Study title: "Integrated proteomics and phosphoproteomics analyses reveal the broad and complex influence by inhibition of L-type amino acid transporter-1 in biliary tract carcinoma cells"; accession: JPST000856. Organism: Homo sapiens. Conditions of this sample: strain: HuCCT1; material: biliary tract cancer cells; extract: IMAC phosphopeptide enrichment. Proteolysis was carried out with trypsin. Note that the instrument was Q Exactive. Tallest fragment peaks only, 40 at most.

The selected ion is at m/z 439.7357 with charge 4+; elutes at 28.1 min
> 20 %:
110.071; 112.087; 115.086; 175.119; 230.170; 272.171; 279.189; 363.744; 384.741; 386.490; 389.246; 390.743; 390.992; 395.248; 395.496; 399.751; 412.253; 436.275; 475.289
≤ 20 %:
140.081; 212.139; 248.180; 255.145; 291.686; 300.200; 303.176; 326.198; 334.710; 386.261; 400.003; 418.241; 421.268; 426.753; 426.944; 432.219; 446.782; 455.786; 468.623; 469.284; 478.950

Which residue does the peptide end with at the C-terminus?
R (arginine).

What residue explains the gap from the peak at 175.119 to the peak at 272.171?
That is a gap of 97.052, so it matches proline (P) (residue mass 97.053).

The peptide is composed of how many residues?
Peptide length = 10 residues.

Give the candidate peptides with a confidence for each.
[+229.1629]-RGRS[+79.9663]PS[+79.9663]PK[+229.1629]PR - 99%

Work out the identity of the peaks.
112.087 -> immonium R-17, 175.119 -> y1, 230.170 -> cleaved tag, 255.145 -> y2-17, 272.171 -> y2, 291.686 -> b3-17(2+), 300.200 -> b3(2+), 334.710 -> b4-98(2+), 363.744 -> y4(2+), 446.782 -> y6-98(2+)

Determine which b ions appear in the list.
b3.

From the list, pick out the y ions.
y1, y2 and y4.

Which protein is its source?
Serine/arginine repetitive matrix protein 2 (SRRM2, Q9UQ35), residues 1759 to 1768.

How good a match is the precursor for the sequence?
Referenced to the computed m/z of 439.7351, the error is +1.4 ppm.